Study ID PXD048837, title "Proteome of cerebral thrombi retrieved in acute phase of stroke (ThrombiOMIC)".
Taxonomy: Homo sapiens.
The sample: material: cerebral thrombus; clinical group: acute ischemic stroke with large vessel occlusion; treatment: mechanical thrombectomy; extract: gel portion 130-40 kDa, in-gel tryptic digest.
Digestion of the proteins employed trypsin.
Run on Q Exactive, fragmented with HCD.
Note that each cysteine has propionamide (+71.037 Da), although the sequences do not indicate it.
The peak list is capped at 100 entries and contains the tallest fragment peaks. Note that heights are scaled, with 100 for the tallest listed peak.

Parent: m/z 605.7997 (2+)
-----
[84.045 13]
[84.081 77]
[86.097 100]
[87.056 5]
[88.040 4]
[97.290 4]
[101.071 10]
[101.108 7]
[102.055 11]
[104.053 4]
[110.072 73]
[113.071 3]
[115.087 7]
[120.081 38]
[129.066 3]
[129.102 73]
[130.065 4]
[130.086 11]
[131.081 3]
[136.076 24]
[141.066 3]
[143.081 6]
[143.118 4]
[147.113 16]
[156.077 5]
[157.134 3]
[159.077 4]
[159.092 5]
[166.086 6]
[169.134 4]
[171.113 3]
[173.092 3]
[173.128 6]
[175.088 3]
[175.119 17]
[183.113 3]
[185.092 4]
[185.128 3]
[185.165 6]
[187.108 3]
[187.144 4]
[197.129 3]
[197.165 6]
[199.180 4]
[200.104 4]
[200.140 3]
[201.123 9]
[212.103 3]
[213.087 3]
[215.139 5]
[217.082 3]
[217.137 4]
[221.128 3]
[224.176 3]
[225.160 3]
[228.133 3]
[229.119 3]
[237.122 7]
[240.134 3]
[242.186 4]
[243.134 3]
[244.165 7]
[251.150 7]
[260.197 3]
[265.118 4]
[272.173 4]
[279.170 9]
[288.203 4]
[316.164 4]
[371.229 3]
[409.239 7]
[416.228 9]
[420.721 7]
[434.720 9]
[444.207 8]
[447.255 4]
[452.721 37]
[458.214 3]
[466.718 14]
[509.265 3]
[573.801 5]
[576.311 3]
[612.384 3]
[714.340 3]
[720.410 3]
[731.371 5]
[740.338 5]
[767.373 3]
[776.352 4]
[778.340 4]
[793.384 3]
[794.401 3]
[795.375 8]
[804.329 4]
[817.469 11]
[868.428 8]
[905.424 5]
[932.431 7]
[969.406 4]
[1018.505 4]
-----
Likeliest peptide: KLENM[Oxidation]YHLF [low]
Observed mass: 1209.585 Da
Peak assignments:
immonium L/I: 86.097
immonium K-NH3: 84.081
immonium H: 110.072
immonium F: 120.081
immonium Y: 136.076
b(7) 2+: 466.718
immonium E-H2O: 84.045
immonium E: 102.055
y(2): 279.170
y(3): 416.228
b(6): 795.375
b(7)-CH4SO: 868.428
b(7): 932.431
a(1): 101.108
y(1): 166.086
b(6)-CH4SO: 731.371
p-CH4SO 2+: 573.801
immonium N: 87.056
b(2): 242.186
y(7): 969.406
immonium M: 104.053
y(8)-CH4SO: 1018.505
b(6)-NH3: 778.340
b(3): 371.229
a(6): 767.373
b(2)-NH3: 225.160
b(2)-H2O: 224.176